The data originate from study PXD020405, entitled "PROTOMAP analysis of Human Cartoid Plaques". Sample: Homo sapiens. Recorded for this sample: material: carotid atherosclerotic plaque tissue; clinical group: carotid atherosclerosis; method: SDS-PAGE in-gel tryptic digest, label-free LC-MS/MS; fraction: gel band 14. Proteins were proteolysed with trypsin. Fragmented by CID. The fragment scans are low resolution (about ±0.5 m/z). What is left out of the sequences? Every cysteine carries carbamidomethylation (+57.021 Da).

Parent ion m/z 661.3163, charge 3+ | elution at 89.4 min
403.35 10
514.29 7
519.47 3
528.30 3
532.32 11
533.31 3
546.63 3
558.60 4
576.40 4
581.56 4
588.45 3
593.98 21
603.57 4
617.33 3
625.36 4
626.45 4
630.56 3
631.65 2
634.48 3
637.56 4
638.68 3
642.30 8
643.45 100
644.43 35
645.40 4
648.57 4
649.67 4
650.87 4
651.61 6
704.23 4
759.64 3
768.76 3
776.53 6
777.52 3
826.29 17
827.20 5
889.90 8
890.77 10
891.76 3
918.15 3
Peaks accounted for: 519.47 (y4+), 648.57 (y5+ +E), 826.29 (y13++), 603.57 (b10++), 890.77 (y7+ or y14++)
Putative peptide: AMKDEEKMELQ(deam)EMQLK (0.45); alternatively AMKDEEKMELQEMQ(deam)LK (0.10); alternatively AMKDEEKMEIQEMQ(deam)LK (0.10); alternatively AMKDEEKMELQEMQLK as its M+1 isotope (0.05)
Observed mass: 1980.927 Da